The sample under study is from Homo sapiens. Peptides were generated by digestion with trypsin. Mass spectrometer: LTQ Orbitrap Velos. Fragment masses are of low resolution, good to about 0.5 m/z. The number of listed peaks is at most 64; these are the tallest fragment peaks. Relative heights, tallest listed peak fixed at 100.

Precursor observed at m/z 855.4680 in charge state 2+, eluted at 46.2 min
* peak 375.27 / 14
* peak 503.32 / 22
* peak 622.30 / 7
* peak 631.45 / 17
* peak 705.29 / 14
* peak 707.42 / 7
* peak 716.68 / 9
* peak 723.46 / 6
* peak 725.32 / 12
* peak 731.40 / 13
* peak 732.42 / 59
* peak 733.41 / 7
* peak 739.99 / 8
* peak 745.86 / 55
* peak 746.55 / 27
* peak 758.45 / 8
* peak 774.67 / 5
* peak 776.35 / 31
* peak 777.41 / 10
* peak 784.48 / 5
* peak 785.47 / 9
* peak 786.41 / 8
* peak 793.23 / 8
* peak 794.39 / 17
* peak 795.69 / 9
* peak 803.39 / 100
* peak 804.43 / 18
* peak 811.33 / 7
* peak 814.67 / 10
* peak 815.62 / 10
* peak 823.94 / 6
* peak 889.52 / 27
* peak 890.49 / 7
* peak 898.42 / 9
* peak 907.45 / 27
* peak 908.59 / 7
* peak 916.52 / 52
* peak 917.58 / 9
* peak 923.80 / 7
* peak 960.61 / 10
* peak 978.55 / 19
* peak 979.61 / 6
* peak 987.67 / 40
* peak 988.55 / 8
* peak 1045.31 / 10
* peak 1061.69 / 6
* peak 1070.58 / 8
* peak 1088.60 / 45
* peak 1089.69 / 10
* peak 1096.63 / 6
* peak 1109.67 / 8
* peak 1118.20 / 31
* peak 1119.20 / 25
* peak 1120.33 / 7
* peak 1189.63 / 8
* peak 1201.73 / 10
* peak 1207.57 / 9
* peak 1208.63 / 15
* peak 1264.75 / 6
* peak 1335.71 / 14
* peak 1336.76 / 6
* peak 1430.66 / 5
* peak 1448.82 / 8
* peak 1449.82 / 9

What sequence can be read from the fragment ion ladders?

From precursor m/z 855.4680 and charge 2+, the neutral mass comes to 1708.921 Da.

For the y series, read from the C-terminus and start from water plus a proton (19.018):
y? 375.27: +356.25 = a gap that this step does not resolve
y? 503.32: +128.05 = tentatively K/Q, or A + G, order unknown
y? 631.45: +128.13 = K/Q
y? 732.42: +100.97 = T
y? 803.39: +70.97 = A
y? 916.52: +113.13 = L/I
y? 987.67: +71.15 = A
y? 1088.60: +100.93 = T
y? 1201.73: +113.13 = L/I
y? 1449.82: +248.09 = tentatively F + T, or M(+15.99) + T, order unknown
End of the y ladder to MH+: 260.11 = tentatively E + M, or F + L/I, or L/I + M(+15.99), or P + Y, order unknown

b-ion ladder, read starting at the N-terminus, from a single proton (1.007):
b? 622.30: +621.29 = a gap that this step does not resolve
b? 723.46: +101.16 = T
b? 794.39: +70.93 = A
b? 907.45: +113.06 = L/I
b? 978.55: +71.10 = A
b? 1207.57: +229.02 = tentatively D + N, or K/Q + T, order unknown
b? 1264.75: +57.18 = G
b? 1335.71: +70.96 = A
b? 1448.82: +113.11 = L/I
Last b ion to MH+ minus water: 243.10 = tentatively D + K/Q, or E + N, or G + W, or R + S, order unknown

Partial sequence: [gap 260.11][gap 248.09]LTALAT(K/Q)GAL[gap 243.10]. I and L are not distinguished.

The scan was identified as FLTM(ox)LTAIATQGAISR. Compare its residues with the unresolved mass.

The gap of 260.11 is FL, calculated 260.152.
The gap of 248.09 is TM(ox), calculated 248.083.
The gap of 243.10 is SR, calculated 243.133.
Total: 1708.918 Da calculated, 1708.921 Da from the precursor.

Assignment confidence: secure
Marked peaks: 375.27 -> y3, 503.32 -> y5, 622.30 -> b5, 631.45 -> y6, 705.29 -> b6-H2O, 723.46 -> b6, 725.32 -> y14^2+, 732.42 -> y7, 733.41 -> y7 M+1, 776.35 -> b7-H2O, 777.41 -> b7-H2O M+1, 785.47 -> y8-H2O, 794.39 -> b7, 803.39 -> y8, 804.43 -> y8 M+1, 889.52 -> b8-H2O, 907.45 -> b8, 908.59 -> b8 M+1, 916.52 -> y9, 917.58 -> y9 M+1, 960.61 -> b9-H2O, 978.55 -> b9, 979.61 -> b9 M+1, 987.67 -> y10, 988.55 -> y10 M+1, 1061.69 -> b10-H2O, 1070.58 -> y11-H2O, 1088.60 -> y11, 1089.69 -> y11 M+1, 1189.63 -> b11-H2O, 1201.73 -> y12, 1207.57 -> b11, 1264.75 -> b12, 1335.71 -> b13, 1336.76 -> b13 M+1, 1430.66 -> b14-H2O, 1448.82 -> b14, 1449.82 -> y14